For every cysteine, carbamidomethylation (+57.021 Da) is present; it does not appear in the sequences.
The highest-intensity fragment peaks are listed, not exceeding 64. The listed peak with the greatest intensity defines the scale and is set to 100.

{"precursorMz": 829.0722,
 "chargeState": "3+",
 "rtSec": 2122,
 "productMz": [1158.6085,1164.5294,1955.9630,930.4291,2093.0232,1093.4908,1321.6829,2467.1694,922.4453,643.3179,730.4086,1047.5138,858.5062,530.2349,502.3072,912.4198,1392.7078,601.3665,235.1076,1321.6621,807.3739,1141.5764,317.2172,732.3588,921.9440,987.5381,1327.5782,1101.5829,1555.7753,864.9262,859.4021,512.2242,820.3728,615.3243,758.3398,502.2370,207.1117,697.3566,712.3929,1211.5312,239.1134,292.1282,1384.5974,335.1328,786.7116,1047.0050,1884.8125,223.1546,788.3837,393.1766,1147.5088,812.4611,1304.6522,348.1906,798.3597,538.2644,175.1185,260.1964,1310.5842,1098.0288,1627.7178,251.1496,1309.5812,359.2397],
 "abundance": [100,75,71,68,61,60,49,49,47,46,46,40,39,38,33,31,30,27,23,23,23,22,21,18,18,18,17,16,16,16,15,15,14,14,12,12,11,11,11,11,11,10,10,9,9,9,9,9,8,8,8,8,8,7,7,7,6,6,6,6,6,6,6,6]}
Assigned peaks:
m/z 260.20: y(2)
m/z 317.22: y(3)
m/z 601.37: y(6)
m/z 730.41: y(7)
m/z 858.51: y(8)
m/z 987.54: y(9)
m/z 1101.58: y(10)
m/z 1158.61: y(11)
m/z 1321.68: y(12)
m/z 1392.71: y(13)
m/z 1555.78: y(14)
m/z 921.94: y(17)^2
m/z 1955.96: y(18)
m/z 2093.02: y(19)
m/z 1047.01: y(19)^2
m/z 292.13: b(3)
m/z 393.18: b(4)
m/z 530.23: b(5)
m/z 643.32: b(6)
m/z 758.34: b(7)
m/z 859.40: b(8)
m/z 930.43: b(9)
m/z 1093.49: b(10)
m/z 1164.53: b(11)
m/z 1327.58: b(12)
m/z 1384.60: b(13)
m/z 1627.72: b(15)
m/z 1884.81: b(17)
m/z 712.39: y(7)-18
m/z 1141.58: y(11)-17
m/z 1304.65: y(12)-17
m/z 512.22: b(5)-18
m/z 912.42: b(9)-18
m/z 1309.58: b(12)-18
m/z 502.24: a(5)
m/z 615.32: a(6)
m/z 207.11: int AY-28
m/z 223.15: int HI-28
m/z 235.11: int AY
m/z 239.11: int TH
m/z 251.15: int HI
m/z 335.13: int YGN
m/z 1310.58: b(12)-18+i
Best candidate: AGYTHIDTAYAYGNEKEVGQGIK (99%)
Molecular formula: C110H165N29O37; Explained intensity: 75%; Observed mass: 2484.195 Da; Stretches of unproven order: A1-Y3, V18-Q20, I22-K23

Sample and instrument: Derived from Sordaria macrospora. Conditions of this sample: strain: R19027 (wild type); genotype: wild type; genome: PRJNA391581; material: mycelium; time: 7 days; medium: BMM liquid medium; method: trypsin digestion, pH 8. Protease for the digest: trypsin.